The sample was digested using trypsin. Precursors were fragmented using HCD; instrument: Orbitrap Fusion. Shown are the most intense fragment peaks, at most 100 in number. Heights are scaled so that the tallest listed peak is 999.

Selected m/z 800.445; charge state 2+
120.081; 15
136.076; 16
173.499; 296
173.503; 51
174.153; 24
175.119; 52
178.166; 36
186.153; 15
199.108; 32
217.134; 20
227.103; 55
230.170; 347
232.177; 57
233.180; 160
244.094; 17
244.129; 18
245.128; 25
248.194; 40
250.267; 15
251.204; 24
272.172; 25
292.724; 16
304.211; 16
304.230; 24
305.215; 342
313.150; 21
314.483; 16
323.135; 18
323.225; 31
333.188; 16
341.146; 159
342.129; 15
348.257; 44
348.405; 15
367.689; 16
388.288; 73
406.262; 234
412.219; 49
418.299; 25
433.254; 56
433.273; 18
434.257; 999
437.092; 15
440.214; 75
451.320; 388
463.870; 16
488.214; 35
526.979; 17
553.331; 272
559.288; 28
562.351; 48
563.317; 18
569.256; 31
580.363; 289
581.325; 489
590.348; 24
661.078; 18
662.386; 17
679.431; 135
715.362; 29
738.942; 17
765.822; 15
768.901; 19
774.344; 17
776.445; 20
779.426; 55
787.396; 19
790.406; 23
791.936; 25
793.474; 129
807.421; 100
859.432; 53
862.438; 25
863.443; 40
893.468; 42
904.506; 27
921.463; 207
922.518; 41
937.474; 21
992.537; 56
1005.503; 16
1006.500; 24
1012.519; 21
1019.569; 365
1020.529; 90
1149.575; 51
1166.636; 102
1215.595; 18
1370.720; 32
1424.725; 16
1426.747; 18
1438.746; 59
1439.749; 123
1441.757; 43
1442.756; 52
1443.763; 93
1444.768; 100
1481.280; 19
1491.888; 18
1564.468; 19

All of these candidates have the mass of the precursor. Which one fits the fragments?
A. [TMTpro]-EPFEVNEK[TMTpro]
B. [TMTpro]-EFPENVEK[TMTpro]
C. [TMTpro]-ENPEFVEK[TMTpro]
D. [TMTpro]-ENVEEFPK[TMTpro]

The answer is B, [TMTpro]-EFPENVEK[TMTpro].

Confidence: 99%
Ions assigned: 120.081 (F immonium), 199.108 (internal PE-CO), 217.134 (internal FP-CO), 227.103 (internal PE), 244.094 (internal EN), 245.128 (internal FP), 305.215 (tag ion), 323.135 (internal PEN-H2O), 341.146 (internal PEN), 406.262 (a1), 434.257 (b1), 440.214 (internal PENV), 451.320 (y1), 488.214 (internal FPEN), 553.331 (a2), 562.351 (y2-H2O), 563.317 (b2-H2O), 569.256 (internal PENVE), 580.363 (y2), 581.325 (b2), 679.431 (y3), 776.445 (y4-NH3), 779.426 (a4), 791.936 (parent-NH3(2+)), 793.474 (y4), 807.421 (b4), 893.468 (a5), 904.506 (y5-H2O), 921.463 (b5), 922.518 (y5), 992.537 (a6), 1019.569 (y6), 1020.529 (b6), 1149.575 (b7), 1166.636 (y7)